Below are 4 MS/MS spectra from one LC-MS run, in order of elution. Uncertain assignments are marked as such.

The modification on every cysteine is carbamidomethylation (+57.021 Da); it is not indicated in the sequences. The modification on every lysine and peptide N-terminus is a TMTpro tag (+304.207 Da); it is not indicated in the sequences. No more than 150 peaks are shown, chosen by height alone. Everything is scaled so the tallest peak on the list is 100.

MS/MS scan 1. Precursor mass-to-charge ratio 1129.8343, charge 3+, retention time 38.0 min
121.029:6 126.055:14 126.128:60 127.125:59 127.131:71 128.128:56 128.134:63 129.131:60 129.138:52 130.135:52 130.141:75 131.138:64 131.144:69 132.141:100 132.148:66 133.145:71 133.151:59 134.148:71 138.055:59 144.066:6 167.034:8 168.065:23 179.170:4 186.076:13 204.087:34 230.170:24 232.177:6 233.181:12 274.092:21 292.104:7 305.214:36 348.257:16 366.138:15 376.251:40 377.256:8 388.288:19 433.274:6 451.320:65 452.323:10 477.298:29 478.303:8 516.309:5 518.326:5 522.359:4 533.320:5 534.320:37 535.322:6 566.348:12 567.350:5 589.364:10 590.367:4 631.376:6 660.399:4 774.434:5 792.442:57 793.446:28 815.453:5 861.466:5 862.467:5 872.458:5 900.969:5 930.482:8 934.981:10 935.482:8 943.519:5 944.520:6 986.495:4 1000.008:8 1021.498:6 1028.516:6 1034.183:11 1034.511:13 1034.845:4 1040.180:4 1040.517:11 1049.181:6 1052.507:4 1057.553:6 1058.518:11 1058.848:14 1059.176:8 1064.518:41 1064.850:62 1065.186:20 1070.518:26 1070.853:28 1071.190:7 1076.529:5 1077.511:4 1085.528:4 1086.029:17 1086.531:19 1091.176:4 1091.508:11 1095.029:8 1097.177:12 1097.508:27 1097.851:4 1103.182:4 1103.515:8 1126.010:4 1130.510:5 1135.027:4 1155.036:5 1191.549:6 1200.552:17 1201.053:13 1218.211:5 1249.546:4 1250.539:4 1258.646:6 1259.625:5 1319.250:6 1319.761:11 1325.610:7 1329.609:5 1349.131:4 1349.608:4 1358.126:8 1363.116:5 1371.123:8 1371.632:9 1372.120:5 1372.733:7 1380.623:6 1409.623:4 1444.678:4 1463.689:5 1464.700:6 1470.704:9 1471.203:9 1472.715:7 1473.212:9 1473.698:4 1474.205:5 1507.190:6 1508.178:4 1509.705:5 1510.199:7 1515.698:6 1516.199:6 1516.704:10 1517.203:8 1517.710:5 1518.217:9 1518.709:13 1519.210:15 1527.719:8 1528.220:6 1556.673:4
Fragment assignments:
reporter ion	126.128
reporter ion	127.125
reporter ion	127.131
reporter ion	128.128
reporter ion	128.134
reporter ion	129.131
reporter ion	129.138
reporter ion	130.135
reporter ion	130.141
reporter ion	131.138
reporter ion	131.144
reporter ion	132.141
reporter ion	132.148
reporter ion	133.145
reporter ion	133.151
reporter ion	134.148
cleaved tag	305.214
a1	348.257
b1	376.251
b1+i	377.256
y1	451.320
y1+i	452.323
b2	477.298
b2+i	478.303
b3-H2O	516.309
b3	534.320
b3+i	535.322
y2	566.348
y2+i	567.350
b4	631.376
y4-H2O	774.434
y4	792.442
y4+i	793.446
b6	815.453
y5-H3PO4	861.466
y5-H3PO4+i	862.467
b17-H3PO4²⁺	934.981
b17-H3PO4²⁺+i	935.482
b7	943.519
b7+i	944.520
y6-H3PO4	1021.498
b8-NH3	1040.517
b8	1057.553
b20-H3PO4²⁺	1085.528
b20-H3PO4²⁺+i	1086.029
b20-H3PO4²⁺+2i	1086.531
b20-NH3²⁺	1126.010
b10	1258.646
Candidate peptides:
#1 ATGPPSQNSNIGTGRGS(ph)EGDCS(ph)PEDK via the M+1 peak - weak
#2 ATGPPSQNS(ph)NIGTGRGSEGDCS(ph)PEDK via the M+1 peak - very weak
#3 ATGPPSQNSNIGT(ph)GRGSEGDCS(ph)PEDK via the M+1 peak - very weak
Too few site-determining ions to place the modification firmly.
Source protein: G patch domain-containing protein 8 (GPATCH8, Q9UKJ3)
Protein's organism: Homo sapiens

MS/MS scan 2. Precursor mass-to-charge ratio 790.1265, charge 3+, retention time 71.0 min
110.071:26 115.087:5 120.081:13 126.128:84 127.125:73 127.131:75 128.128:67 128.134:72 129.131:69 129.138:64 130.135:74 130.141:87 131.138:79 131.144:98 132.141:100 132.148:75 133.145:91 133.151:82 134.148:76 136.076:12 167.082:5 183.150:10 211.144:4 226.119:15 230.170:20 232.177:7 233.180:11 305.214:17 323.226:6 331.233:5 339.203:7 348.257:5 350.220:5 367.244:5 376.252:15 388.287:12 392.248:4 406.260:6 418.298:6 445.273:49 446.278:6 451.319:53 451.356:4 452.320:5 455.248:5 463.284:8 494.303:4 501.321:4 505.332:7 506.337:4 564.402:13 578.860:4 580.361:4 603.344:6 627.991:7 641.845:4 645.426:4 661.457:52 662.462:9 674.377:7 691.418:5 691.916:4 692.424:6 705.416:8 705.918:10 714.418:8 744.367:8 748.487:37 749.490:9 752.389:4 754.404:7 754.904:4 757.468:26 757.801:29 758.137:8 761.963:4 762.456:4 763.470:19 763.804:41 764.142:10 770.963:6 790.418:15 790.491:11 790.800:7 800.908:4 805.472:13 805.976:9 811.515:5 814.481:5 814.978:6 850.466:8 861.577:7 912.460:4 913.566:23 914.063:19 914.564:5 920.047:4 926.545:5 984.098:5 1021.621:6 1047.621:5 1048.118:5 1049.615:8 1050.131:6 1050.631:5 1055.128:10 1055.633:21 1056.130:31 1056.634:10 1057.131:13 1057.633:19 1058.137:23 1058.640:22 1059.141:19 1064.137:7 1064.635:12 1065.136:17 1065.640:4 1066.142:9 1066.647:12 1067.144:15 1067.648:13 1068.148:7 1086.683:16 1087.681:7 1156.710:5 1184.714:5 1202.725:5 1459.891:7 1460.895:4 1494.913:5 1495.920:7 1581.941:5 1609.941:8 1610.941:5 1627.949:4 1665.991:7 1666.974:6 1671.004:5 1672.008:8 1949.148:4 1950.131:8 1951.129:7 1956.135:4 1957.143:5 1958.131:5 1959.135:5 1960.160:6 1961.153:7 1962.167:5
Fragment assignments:
reporter ion	126.128
reporter ion	127.125
reporter ion	127.131
reporter ion	128.128
reporter ion	128.134
reporter ion	129.131
reporter ion	129.138
reporter ion	130.135
reporter ion	130.141
reporter ion	131.138
reporter ion	131.144
reporter ion	132.141
reporter ion	132.148
reporter ion	133.145
reporter ion	133.151
reporter ion	134.148
immonium Y	136.076
cleaved tag	305.214
y3²⁺	331.233
int PQI	339.203
a1	348.257
int PLR	367.244
b1	376.252
b5-H3PO4²⁺	406.260
b2-H3PO4	445.273
b2-H3PO4+i	446.278
y1	451.319
y1+i	452.320
b5²⁺	455.248
y2	564.402
b8²⁺	641.845
y3	661.457
y3+i	662.462
b10-H3PO4²⁺	705.416
b10-H3PO4²⁺+i	705.918
y4	748.487
y4+i	749.490
b10²⁺	754.404
b10²⁺+i	754.904
precursor-H3PO4³⁺	757.468
precursor-H3PO4³⁺+i	757.801
precursor-H3PO4³⁺+2i	758.137
b11-H3PO4²⁺	761.963
b12-H3PO4²⁺	805.472
b12-H3PO4²⁺+i	805.976
b5-H3PO4	811.515
y5	861.577
y13²⁺	913.566
y13²⁺+i	914.063
y13²⁺+2i	914.564
y7	1086.683
y7+i	1087.681
b8-H3PO4	1184.714
y10	1459.891
y10+i	1460.895
b12-H3PO4	1609.941
b12-H3PO4+i	1610.941
Candidate peptides:
#1 AS(ph)PLRPLYPQISPLK - very strong
Molecular formula: C95[13C]14H181N22[15N]4O29P
Source protein: Forkhead box protein K1 (FOXK1, P85037)
Protein's organism: Homo sapiens

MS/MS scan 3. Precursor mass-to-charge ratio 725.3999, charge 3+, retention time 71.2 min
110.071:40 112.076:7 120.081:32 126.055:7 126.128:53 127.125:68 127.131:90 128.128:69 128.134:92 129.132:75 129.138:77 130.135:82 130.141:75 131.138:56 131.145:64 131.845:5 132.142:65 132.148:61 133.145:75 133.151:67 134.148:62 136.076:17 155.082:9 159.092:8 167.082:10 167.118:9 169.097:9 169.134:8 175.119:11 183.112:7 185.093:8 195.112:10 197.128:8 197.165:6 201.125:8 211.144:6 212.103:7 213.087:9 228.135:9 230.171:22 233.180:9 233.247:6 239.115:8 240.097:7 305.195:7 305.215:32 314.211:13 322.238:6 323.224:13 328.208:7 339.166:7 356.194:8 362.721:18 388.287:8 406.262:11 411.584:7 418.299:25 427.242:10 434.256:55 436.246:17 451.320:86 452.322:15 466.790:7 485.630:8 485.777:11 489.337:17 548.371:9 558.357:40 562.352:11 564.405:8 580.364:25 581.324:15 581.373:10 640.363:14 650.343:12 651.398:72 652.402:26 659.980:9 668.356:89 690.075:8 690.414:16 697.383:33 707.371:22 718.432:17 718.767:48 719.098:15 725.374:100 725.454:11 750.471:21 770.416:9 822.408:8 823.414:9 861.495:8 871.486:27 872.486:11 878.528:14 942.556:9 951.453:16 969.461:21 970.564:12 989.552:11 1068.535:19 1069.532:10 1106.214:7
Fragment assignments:
reporter ion	126.128
reporter ion	127.125
reporter ion	127.131
reporter ion	128.128
reporter ion	128.134
reporter ion	129.132
reporter ion	129.138
reporter ion	130.135
reporter ion	130.141
reporter ion	131.138
reporter ion	131.145
reporter ion	132.142
reporter ion	132.148
reporter ion	133.145
reporter ion	133.151
reporter ion	134.148
cleaved tag	305.215
int VQQ	356.194
b1	418.299
y1	451.320
y1+i	452.322
b2	489.337
b3-H3PO4	558.357
y2-H2O	562.352
y2	580.364
y3	651.398
y3+i	652.402
y4	750.471
b5-H2O	822.408
b5-H2O+i	823.414
y5-NH3	861.495
b6-H3PO4	871.486
b6-H3PO4+i	872.486
y5	878.528
b6-H2O	951.453
b6	969.461
y6-NH3	989.552
b7	1068.535
b7+i	1069.532
Candidate peptides:
#1 LAS(ph)PSEVVQQVAEK via the M+1 peak - very strong
Molecular formula: C80[13C]14H160N19[15N]4O32P
Source protein: Transcription factor HIVEP2 (HIVEP2, P31629)
Protein's organism: Homo sapiens

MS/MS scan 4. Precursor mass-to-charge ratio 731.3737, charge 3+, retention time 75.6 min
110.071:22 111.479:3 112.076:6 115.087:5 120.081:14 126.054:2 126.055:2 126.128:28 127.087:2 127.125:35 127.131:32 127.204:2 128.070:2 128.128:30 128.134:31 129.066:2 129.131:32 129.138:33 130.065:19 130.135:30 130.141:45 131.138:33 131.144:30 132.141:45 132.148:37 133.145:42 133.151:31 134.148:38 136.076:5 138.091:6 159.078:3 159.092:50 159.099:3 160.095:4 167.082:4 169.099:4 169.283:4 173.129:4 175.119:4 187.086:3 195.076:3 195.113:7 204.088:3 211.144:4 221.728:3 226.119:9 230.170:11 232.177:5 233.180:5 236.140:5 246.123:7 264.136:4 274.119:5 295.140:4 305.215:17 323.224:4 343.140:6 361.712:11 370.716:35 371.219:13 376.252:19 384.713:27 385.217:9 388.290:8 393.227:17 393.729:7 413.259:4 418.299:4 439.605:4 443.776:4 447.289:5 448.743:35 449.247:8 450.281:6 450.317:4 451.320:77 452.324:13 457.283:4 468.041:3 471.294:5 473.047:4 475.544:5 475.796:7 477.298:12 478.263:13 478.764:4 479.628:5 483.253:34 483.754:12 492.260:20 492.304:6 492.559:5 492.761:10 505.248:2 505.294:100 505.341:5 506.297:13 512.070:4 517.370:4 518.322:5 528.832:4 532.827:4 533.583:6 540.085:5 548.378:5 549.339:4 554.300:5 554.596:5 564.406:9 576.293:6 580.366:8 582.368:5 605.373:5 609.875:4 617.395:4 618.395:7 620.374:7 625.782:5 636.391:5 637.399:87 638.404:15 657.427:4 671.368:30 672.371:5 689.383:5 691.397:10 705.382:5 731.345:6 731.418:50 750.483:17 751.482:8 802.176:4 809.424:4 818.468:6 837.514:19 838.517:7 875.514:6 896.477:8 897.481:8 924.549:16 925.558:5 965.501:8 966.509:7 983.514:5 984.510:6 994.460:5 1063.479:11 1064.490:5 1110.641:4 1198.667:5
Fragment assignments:
reporter ion	126.128
reporter ion	127.125
reporter ion	127.131
reporter ion	128.128
reporter ion	128.134
reporter ion	129.131
reporter ion	129.138
reporter ion	130.135
reporter ion	130.141
reporter ion	131.138
reporter ion	131.144
reporter ion	132.141
reporter ion	132.148
reporter ion	133.145
reporter ion	133.151
reporter ion	134.148
immonium W	159.092
immonium W+i	160.095
int PQ	226.119
int SW-CO	246.123
int SW	274.119
cleaved tag	305.215
b1	376.252
y1	451.320
y1+i	452.324
a2	477.298
b2	505.294
b2+i	506.297
y2-NH3	620.374
y2	637.399
y2+i	638.404
b4-H3PO4	671.368
b4-H3PO4+i	672.371
y3	750.483
y3+i	751.482
y4	837.514
y4+i	838.517
b6-H3PO4	896.477
b6-H3PO4+i	897.481
y5	924.549
y5+i	925.558
b7-H3PO4	983.514
b7-H3PO4+i	984.510
b6	994.460
b7-H2O	1063.479
b7-H2O+i	1064.490
Candidate peptides:
#1 AEPS(ph)PQSWSSLWK via the M+1 peak - very strong
Molecular formula: C85[13C]14H150N19[15N]4O30P
Source protein: Nesprin-2 (SYNE2, Q8WXH0)
Protein's organism: Homo sapiens

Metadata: Organism of origin: Homo sapiens. Sample conditions: strain: HEC-50B; material: cells; time: 12 days culture; extract: phosphopeptides (Fe-NTA enrichment); mixed conditions: wild type and MAPK14 knockout, 2D monolayer and 3D spheroid; fraction: 1. Enzyme: trypsin. MS/MS on Orbitrap Exploris 480, fragmentation by HCD.